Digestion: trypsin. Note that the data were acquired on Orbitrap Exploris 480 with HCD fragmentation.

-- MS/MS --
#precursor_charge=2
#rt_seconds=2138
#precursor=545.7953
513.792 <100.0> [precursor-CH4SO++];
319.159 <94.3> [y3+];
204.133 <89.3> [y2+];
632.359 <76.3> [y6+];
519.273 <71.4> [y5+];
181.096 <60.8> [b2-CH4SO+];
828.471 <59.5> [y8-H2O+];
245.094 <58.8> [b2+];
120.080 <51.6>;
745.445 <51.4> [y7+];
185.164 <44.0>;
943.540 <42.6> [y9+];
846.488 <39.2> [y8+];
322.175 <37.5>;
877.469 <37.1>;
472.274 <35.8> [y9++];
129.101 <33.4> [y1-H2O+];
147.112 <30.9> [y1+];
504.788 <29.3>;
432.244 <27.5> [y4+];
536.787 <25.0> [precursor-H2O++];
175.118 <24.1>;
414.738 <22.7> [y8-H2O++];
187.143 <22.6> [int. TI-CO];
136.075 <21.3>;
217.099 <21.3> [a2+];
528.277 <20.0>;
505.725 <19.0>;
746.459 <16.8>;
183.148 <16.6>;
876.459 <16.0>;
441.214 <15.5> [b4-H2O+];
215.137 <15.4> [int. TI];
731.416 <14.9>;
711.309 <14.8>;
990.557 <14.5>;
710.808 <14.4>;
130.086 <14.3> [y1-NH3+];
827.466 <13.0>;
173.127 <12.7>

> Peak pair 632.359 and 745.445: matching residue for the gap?
They sit 113.086 apart, and that matches leucine or isoleucine (L/I) (residue mass 113.084).

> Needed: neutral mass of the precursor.
The neutral mass is 1089.576 Da, from (m/z − 1.00728) × 2.

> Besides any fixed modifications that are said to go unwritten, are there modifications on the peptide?
Yes. Modification list: oxidation on M1 and deamidation on N8.

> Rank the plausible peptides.
M(+15.99)PTILSIN(+0.98)GK 99%

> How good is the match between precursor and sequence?
Theoretical m/z 545.7943; mass error +1.9 ppm.